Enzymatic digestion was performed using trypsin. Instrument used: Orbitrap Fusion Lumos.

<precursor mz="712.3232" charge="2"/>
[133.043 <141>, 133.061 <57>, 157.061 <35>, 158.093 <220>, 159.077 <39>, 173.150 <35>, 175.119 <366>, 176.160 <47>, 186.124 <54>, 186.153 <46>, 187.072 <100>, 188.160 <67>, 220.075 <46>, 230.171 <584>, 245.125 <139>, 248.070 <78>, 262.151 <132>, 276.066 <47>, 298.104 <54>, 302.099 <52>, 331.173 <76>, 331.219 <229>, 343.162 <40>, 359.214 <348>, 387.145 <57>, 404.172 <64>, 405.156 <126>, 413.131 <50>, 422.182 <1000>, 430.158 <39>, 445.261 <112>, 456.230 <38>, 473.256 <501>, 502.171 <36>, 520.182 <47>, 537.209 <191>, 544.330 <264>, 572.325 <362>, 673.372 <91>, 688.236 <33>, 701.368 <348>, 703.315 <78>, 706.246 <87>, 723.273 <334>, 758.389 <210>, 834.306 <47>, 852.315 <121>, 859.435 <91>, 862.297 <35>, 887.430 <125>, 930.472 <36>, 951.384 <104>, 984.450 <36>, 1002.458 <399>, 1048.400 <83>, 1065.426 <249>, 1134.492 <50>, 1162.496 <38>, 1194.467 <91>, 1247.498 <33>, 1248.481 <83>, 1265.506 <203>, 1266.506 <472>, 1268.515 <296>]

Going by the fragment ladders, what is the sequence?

The 2+ precursor at m/z 712.3232 corresponds to a neutral mass of 1422.632 Da.

y-ion series, C-terminus onward, starting at 19.018 (water plus a proton):
y1 175.119: +156.101 = R
y2 262.151: +87.032 = S
y3 422.182: +160.031 = C(+57.02)
y4 537.209: +115.027 = D
y? 723.273: +186.064 = tentatively W, or A + D, or E + G, order unknown
y? 852.315: +129.042 = E
y? 951.384: +99.069 = V
y? 1065.426: +114.042 = N
What remains between the final y ion and the whole peptide (MH+)? 358.21 = E with the terminal +229.16

b series (read from the N-terminus; start 1.007, a proton):
b1 359.214: +358.207 = E with the terminal +229.16
b2 473.256: +114.042 = N
b3 572.325: +99.069 = V
b4 701.368: +129.043 = E
b5 758.389: +57.021 = G
b6 887.430: +129.041 = E
b7 1002.458: +115.028 = D
b8 1162.496: +160.038 = C(+57.02)
Subtract the last b ion from the whole peptide (MH+, less water): 243.13 = tentatively R + S, order unknown

Answer: the peptide is (+229.16)-ENVEGEDC(+57.02)SR, with calculated mass 1422.625 Da.

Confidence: very high, 99%
Peak labels:
imm(C(cam)) 133.043
y1-NH3+ 158.093
int(EG-CO) 159.077
y1+ 175.119
int(EG) 187.072
int(C(+57.02)S-CO) 220.075
cleaved tag 230.171
y2-NH3+ 245.125
int(C(+57.02)S) 248.070
y2+ 262.151
int(DC(+57.02)) 276.066
int(GED) 302.099
a1+ 331.219
int(NVE) 343.162
b1+ 359.214
y3-H2O+ 404.172
y3-NH3+ 405.156
y3+ 422.182
a2+ 445.261
b2-NH3+ 456.230
b2+ 473.256
y4-NH3+ 520.182
y4+ 537.209
a3+ 544.330
b3+ 572.325
a4+ 673.372
b4+ 701.368
precursor-H2O++ 703.315
y6-NH3+ 706.246
y6+ 723.273
b5+ 758.389
y7-H2O+ 834.306
y7+ 852.315
a6+ 859.435
b6+ 887.430
y8+ 951.384
b7-H2O+ 984.450
b7+ 1002.458
y9-NH3+ 1048.400
y9+ 1065.426
a8+ 1134.492
b8+ 1162.496